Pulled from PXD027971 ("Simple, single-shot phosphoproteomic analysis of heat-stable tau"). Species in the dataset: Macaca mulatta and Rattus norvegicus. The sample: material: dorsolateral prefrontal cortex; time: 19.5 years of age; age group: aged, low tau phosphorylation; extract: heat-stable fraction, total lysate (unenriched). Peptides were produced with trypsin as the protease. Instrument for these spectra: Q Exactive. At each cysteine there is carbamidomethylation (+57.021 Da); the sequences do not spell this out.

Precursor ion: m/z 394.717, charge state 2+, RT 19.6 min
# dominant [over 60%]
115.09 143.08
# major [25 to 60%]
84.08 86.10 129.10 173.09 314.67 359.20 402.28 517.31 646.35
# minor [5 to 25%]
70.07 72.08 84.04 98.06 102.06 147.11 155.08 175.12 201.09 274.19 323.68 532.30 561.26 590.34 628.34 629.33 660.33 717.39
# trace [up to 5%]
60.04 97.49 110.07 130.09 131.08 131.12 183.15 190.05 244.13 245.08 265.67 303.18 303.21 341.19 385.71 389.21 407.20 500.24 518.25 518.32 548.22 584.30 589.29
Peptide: AAEDVRK, 99%
Mods: none | Molecular formula: C32H57N11O12 | Intensity explained: 74% | Bonds covered: 6 of 6 | Protein: Acyl-CoA-binding domain-containing protein 7 (ACBD7, A0A1D5QHH2) | Residues: 10-16 | Taxon: Macaca mulatta | Neutral mass: 787.419 Da
Fragment ions: imm V = 72.08; imm E-H2O = 84.04; imm K-NH3 = 84.08; imm E = 102.06; a(2) = 115.09; y(1)-H2O = 129.10; y(1)-NH3 = 130.09; b(2) = 143.08; y(1) = 147.11; internal AE-CO = 173.09; internal AE = 201.09; a(3) = 244.13; internal ED = 245.08; y(2) = 303.21; y(5)-H2O++ = 314.67; y(5)++ = 323.68; y(6)++ = 359.20; parent-H2O++ = 385.71; y(3) = 402.28; internal EDVR = 500.24; y(4) = 517.31; y(5)-H2O = 628.34; y(5) = 646.35; y(6) = 717.39